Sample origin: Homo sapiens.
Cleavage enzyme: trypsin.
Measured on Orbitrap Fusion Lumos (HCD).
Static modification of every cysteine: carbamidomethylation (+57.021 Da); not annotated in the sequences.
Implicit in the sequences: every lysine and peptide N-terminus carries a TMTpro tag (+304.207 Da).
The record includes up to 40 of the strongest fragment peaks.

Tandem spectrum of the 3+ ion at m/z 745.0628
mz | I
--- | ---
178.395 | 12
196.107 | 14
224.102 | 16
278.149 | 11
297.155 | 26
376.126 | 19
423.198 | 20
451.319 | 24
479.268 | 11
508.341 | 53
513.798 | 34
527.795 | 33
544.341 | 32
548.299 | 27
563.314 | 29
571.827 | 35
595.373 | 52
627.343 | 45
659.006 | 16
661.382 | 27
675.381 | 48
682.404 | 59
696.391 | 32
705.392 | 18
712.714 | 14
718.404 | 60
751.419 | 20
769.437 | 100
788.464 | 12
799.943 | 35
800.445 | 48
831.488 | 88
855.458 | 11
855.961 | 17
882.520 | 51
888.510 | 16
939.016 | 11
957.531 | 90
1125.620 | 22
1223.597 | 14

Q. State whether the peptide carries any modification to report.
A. Yes. Modification entry: phosphorylation on S7.

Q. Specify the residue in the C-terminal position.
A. Lysine, i.e. K.

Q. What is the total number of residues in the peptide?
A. Peptide length = 16 residues.

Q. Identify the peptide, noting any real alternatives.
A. QDLGLGS(+79.97)PAQLSSSGK
Certainty: 99%

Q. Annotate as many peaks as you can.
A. 297.155 -> PAQ internal | 451.319 -> y1 | 508.341 -> y2 | 548.299 -> b2 | 595.373 -> y3 | 661.382 -> b3 | 682.404 -> y4 | 718.404 -> b4 | 751.419 -> y5-H2O | 769.437 -> y5 | 831.488 -> b5 | 882.520 -> y6 | 888.510 -> b6 | 957.531 -> b7-H3PO4 | 1125.620 -> b9-H3PO4 | 1223.597 -> b9

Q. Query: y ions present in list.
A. y1, y2, y3, y4, y5 and y6.

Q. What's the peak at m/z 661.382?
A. The ion observed at m/z 661.382 is b3. It represents the first 3 residues (QDL), charge 1+.